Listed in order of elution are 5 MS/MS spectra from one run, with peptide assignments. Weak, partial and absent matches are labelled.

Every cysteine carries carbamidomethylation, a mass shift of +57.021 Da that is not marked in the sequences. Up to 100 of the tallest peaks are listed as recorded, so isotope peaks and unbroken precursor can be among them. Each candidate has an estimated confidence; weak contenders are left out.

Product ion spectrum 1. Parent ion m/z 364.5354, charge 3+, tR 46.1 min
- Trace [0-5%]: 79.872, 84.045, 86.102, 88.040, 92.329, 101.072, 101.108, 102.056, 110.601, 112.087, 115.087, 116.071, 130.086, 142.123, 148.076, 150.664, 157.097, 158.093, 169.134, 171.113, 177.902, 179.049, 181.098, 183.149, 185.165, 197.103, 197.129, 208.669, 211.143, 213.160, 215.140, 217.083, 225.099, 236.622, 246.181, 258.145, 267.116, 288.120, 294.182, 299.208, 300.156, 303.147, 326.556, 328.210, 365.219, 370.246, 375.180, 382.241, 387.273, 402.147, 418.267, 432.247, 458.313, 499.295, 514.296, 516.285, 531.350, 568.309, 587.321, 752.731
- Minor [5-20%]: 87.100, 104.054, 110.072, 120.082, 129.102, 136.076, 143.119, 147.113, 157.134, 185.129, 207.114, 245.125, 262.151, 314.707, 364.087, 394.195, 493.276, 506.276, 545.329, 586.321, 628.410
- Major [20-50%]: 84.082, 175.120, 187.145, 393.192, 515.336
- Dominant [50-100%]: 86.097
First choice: KAVTDAIMSR
Posterior probability: 99%
Elemental formula: C45H82N14O15S
Calculated mass: 1090.5805 Da
Share of listed intensity explained: 47%
Bonds covered: 6 of 9
Taxon: Mus musculus
Observed mass: 1090.584 Da
Interpreted peaks: imm(K-NH3) at 84.082, imm(L/I) at 86.097, imm(L/I) M+1 at 87.100, imm(D) at 88.040, a1 at 101.108, imm(M) at 104.054, imm(R-NH3) at 112.087, y1-NH3 at 158.093, y1 at 175.120, y2-NH3 at 245.125, b5^2 at 258.145, y2 at 262.151, int TDA at 288.120, b3 at 299.208, int DAI at 300.156, y3-H2O at 375.180, b4-H2O at 382.241, y3 at 393.192, y3 M+1 at 394.195, y4 at 506.276, b6-H2O at 568.309, b6 at 586.321, b6 M+1 at 587.321

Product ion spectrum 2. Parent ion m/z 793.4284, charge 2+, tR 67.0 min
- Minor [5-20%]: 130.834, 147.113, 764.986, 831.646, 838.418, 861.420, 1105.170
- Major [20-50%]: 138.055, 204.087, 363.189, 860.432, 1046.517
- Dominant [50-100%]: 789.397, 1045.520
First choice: LLQSVGQAPESISEK
Posterior probability: 90%
Elemental formula: C68H116N18O25
Calculated mass: 1584.8359 Da
Share of listed intensity explained: 64%
Bonds covered: 5 of 14
Taxon: Mus musculus
Observed mass: 1584.842 Da
Interpreted peaks: y1 at 147.113, y3 at 363.189, y7 at 789.397, y8 at 860.432, y10 at 1045.520, y10 M+1 at 1046.517

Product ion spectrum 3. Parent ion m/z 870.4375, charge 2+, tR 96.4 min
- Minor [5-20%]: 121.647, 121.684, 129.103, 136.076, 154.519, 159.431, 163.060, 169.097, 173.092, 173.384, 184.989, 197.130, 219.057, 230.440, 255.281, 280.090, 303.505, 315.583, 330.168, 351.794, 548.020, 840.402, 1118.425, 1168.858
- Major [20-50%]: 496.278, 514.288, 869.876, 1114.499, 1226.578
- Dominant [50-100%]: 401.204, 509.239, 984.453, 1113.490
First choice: ATLDLIEGSMTVCTTK
Posterior probability: 90%
Elemental formula: C72H126N18O27S2
Calculated mass: 1738.8481 Da
Share of listed intensity explained: 65%
Bonds covered: 7 of 15
Taxon: Mus musculus
Observed mass: 1738.860 Da
Interpreted peaks: y1-H2O at 129.103, b2 at 173.092, int TLD at 330.168, b4 at 401.204, b5-H2O at 496.278, y4 at 509.239, b5 at 514.288, y7 at 840.402, y9 at 984.453, y10 at 1113.490, y10 M+1 at 1114.499, y11 at 1226.578

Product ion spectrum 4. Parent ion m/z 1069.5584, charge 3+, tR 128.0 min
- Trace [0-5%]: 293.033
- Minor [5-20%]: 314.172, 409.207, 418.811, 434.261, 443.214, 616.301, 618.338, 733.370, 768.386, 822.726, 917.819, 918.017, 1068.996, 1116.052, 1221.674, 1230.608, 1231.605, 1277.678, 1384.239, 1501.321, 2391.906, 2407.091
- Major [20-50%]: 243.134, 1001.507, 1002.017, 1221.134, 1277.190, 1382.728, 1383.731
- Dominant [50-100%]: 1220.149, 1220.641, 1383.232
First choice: LEAEPDLPLVQPVFITVDPERDDVAAMAR
Posterior probability: 90%
Elemental formula: C142H228N36O46S
Calculated mass: 3205.6329 Da
Share of listed intensity explained: 78%
Bonds covered: 8 of 28
Taxon: Mus musculus
Observed mass: 3205.653 Da
Interpreted peaks: b2 at 243.134, b3 at 314.172, b4 at 443.214, y6 at 618.338, y7 at 733.370, b7 at 768.386, y18^2 at 1001.507, y18^2 M+1 at 1002.017, y22^2 at 1220.149, y22^2 M+1 at 1220.641, y22^2 M+2 at 1221.134, y11 at 1230.608, y11 M+1 at 1231.605, y25^2 at 1382.728, y25^2 M+1 at 1383.232, y25^2 M+2 at 1383.731, y25^2 M+3 at 1384.239

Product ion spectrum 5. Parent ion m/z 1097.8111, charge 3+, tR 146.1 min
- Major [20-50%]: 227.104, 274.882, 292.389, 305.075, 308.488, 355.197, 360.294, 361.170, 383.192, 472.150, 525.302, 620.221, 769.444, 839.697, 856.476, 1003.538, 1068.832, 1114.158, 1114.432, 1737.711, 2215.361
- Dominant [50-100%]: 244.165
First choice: (+42.01)-MDNCYDPGLDGIPEYDDFEFSPSIVEPK
Posterior probability: 60%
Observed mass: 3290.411 Da
Interpreted peaks: y2 at 244.165, y3-H2O at 355.197, int DPGL at 383.192, int PEYDD at 620.221, y7 at 769.444, y8 at 856.476, y9 at 1003.538

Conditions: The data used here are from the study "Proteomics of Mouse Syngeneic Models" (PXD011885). The sample is from Mus musculus. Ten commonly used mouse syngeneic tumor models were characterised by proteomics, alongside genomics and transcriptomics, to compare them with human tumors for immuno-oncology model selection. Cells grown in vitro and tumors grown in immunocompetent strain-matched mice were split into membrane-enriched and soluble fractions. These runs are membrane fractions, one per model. Lysis in 100 mM sodium carbonate; 20,000 g pellet as membrane fraction solubilised in RIPA; FASP digestion with trypsin/LysC; nano-LC C18 EASY-Spray column on Q Exactive, label-free (LFQ). Experimental condition: strain: A20; tumor type: B cell lymphoma; extract: membrane-enriched fraction. For digestion, trypsin was used. Fragment spectra were generated by HCD and measured on Q Exactive.